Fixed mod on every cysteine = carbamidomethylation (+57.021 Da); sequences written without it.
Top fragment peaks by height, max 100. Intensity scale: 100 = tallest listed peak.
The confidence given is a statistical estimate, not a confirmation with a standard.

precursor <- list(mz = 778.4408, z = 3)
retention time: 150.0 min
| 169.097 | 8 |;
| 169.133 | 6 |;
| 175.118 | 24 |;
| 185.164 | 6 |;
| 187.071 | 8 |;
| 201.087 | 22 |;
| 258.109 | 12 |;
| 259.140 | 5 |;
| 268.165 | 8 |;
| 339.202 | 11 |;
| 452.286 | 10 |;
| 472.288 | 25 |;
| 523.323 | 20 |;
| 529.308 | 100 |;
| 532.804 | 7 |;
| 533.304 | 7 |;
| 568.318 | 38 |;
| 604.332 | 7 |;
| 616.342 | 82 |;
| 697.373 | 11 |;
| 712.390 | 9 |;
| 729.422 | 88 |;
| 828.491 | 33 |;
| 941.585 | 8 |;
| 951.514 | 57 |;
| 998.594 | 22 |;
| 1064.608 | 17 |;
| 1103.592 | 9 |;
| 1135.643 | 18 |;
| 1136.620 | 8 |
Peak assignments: 169.10 b2 | 175.12 y1 | 187.07 internal EG | 201.09 internal AE | 258.11 internal AEG | 259.14 y2-NH3 | 268.17 internal PAV | 339.20 b4 | 452.29 b5 | 472.29 y4 | 523.32 b6 | 529.31 y5 | 616.34 y6 | 712.39 y7-NH3 | 729.42 y7 | 828.49 y8 | 941.59 y9 | 951.51 b10 | 998.59 y10 | 1064.61 b11 | 1135.64 b12
Best hit: APAVLAALDEIAAEGLVLSGPVTR
P(correct): 99%
Other candidates: nothing close
Modifications: none
Formula: C104H177N27O33
Theoretical neutral mass: 2332.3002 Da
Bonds covered: 15 of 23
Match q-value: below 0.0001
Protein: Glutathione S-transferase family protein (SPO3208, Q5LNJ6)
Protein positions: 137-160
Species: Ruegeria pomeroyi
Observed mass: 2332.301 Da

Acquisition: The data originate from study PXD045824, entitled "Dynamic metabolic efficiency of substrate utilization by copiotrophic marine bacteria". The study's record names Alteromonas macleodii and Ruegeria pomeroyi DSS-3. Digestion was done with trypsin. The data come from Orbitrap Fusion.